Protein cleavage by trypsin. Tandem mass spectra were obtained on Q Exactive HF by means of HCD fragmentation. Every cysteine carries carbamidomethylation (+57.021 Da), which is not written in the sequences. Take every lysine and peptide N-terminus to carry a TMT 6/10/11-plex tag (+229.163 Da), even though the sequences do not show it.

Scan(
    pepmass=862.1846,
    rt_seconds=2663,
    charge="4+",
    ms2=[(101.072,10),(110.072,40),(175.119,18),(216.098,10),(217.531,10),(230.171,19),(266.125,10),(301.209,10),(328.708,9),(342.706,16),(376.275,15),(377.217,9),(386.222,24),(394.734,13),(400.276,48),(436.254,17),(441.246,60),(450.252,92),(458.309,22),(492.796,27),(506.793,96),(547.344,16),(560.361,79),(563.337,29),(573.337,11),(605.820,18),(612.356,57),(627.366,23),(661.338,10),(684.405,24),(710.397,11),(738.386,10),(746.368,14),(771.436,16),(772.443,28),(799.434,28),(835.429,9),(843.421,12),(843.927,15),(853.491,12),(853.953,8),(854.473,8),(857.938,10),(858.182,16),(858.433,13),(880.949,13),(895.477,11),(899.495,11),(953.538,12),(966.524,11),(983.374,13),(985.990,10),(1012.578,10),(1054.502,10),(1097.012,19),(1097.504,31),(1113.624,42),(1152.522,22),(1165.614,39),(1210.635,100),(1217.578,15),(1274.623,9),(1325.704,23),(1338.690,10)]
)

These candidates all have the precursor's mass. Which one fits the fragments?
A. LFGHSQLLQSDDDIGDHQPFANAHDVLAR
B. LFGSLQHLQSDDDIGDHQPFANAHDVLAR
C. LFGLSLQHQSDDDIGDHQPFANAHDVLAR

Answer: A
Looking at matched b and y ions, we get 25 for A, 21 for B and 18 for C.

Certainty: secure, 98%
Fragment ions: y11 = 1210.64, b7++ = 506.79, b6++ = 450.25, b6-H2O++ = 441.25, Imm-H = 110.07, y20++ iso1 = 1097.50, b8++ = 563.34, b4 = 684.41, b5++ = 386.22, b9++ = 627.37, y21-NH3++ = 1152.52, y4 = 458.31, y20++ = 1097.01, intact tag = 230.17, y1 = 175.12, y11++ = 605.82, b3 = 547.34, b5 = 771.44, b4++ = 342.71, b13++ iso1 = 843.93, y22++ = 1217.58, y16++ = 880.95, b13++ = 843.42, b6 = 899.50, y8 = 895.48, y6 = 710.40, y5 = 573.34, y13++ = 738.39, b16++ = 985.99, Imm-Q = 101.07, y12 = 1338.69, SQ internal = 216.10, y12-NH3++ = 661.34, HQ internal = 266.13, b7 = 1012.58, b5-H2O++ = 377.22